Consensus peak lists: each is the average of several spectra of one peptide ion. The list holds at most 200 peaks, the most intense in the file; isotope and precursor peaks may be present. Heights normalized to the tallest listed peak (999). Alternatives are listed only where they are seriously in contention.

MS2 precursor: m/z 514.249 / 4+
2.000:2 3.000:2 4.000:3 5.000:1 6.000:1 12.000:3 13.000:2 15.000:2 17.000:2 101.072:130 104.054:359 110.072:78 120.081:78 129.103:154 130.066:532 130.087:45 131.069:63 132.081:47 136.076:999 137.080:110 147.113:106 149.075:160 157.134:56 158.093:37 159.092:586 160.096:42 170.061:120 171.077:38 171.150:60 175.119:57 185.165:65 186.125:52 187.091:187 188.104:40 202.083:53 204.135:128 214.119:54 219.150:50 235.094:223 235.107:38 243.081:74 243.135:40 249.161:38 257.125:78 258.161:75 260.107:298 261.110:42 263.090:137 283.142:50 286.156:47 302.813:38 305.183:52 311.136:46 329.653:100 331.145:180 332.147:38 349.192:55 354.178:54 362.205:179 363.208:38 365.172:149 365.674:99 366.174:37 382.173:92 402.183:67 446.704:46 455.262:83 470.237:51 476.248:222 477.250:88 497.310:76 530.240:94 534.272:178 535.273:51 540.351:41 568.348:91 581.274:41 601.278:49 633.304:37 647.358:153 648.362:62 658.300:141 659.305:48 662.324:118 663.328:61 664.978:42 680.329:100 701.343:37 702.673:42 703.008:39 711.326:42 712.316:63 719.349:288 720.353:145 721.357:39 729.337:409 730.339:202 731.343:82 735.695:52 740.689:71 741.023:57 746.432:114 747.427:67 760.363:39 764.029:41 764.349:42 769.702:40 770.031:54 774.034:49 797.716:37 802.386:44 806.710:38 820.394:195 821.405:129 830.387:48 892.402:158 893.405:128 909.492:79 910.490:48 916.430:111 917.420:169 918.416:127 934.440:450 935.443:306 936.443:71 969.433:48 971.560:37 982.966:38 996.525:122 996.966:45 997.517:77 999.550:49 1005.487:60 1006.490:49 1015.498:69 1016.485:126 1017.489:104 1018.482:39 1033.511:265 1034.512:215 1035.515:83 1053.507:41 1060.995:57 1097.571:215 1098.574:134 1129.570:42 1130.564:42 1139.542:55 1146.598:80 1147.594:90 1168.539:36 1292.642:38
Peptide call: MQAAGAQAYLVNTGW(ox)NGTGK
Match probability: 0.70
Other possibilities: M(ox)QAAGAQAYLVNTGWNGTGK (prob. 0.25)
Protein's organism: Escherichia coli
Labelled peaks under the best match:
ion	m/z
Q immonium	101.072
M immonium	104.054
y1-18	129.103
y1-17	130.087
Y immonium	136.076
Y immonium 13C	137.080
y1	147.113
W immonium	159.092
W immonium 13C	160.096
y2-18	186.125
y2	204.135
b2-17	243.081
internal-GAQ	257.125
b2	260.107
b2 13C	261.110
y3	305.183
b3	331.145
b3 13C	332.147
y4	362.205
y4 13C	363.208
b4	402.183
y5	476.248
y5 13C	477.250
b6	530.240
b7	658.300
b7 13C	659.305
a8	701.343
b8-18	711.326
b8-17	712.316
b8	729.337
b8 13C	730.339
b8 13C2	731.343
b9	892.402
b9 13C	893.405
b10	1005.487
b10 13C	1006.490

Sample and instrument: Sample species: Escherichia coli. Fragmented using HCD.